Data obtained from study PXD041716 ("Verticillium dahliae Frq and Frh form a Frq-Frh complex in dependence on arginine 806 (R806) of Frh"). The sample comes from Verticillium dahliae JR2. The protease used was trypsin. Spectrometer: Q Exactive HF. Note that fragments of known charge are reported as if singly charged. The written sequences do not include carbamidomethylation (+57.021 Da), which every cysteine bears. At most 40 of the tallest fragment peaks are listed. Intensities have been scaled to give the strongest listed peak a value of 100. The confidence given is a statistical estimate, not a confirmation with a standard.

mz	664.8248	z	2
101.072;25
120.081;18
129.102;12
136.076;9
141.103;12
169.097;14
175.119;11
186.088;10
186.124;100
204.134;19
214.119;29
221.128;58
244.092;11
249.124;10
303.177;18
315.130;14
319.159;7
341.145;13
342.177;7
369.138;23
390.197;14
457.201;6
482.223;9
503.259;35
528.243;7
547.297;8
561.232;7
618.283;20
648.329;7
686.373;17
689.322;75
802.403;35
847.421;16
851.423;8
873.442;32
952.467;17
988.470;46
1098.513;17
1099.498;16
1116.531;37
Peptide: TFQTYNAIADGK
Confidence in the match: confident, 99%
Competing matches: none
Precursor error: -4.3 ppm; Intensity explained: 35%; Cleavages seen: 6 of 11; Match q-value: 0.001
Annotation:
| m/z | ion |
|---|---|
| 204.134 | y2+ +GK |
| 319.159 | y3+ +D |
| 390.197 | y4+ +A |
| 851.423 | y8+ |
| 952.467 | y9+ +T |
| 249.124 | b2+ +TF |
| 129.102 | y1-H2O+ |
| 186.124 | y2-H2O+ |
| 221.128 | a2+ |
| 101.072 | imm. Q |
| 120.081 | imm. F |
| 136.076 | imm. Y |